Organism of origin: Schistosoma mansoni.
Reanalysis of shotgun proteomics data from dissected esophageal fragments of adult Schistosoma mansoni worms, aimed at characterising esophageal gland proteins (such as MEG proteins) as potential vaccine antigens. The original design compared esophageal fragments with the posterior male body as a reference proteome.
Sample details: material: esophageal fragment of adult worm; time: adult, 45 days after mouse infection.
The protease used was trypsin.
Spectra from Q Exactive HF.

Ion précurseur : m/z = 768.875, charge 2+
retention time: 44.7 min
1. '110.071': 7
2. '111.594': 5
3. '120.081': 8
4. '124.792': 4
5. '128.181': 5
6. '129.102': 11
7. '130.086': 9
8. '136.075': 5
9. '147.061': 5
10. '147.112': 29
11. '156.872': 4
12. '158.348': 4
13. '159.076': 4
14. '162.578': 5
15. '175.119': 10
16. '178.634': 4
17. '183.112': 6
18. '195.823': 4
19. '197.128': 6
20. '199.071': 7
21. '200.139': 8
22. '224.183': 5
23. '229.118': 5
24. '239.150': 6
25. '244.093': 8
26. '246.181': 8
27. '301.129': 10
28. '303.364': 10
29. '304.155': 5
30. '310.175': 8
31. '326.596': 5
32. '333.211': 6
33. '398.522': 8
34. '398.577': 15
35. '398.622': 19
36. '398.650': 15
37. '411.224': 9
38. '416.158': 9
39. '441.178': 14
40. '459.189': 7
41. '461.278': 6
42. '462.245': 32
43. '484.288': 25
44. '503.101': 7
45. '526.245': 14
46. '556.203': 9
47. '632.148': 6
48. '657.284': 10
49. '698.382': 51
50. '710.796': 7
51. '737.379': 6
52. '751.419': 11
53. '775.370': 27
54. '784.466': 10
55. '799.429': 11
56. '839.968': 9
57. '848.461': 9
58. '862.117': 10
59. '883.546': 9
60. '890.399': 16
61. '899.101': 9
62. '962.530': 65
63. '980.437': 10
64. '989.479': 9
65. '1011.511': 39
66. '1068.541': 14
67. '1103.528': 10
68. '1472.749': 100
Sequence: VRLDVDTPDGFM(ox)R (very high)
Molecular formula: C65H105N19O22S; Calculated monoisotopic mass: 1535.7402 Da; Share of listed intensity explained: 29%; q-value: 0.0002; Measured neutral mass: 1535.735 Da; Residues the ladder does not order: V1-D4, V5-D6, P8-D9, F11-M12
Interpreted peaks: {"120.081": "immonium F", "175.119": "y1", "239.150": "b2-NH3", "462.245": "y4-CH4SO", "484.288": "b4", "526.245": "y4", "698.382": "b6", "775.370": "y7-CH4SO", "799.429": "b7", "890.399": "y8-CH4SO", "1011.511": "b9", "1068.541": "b10"}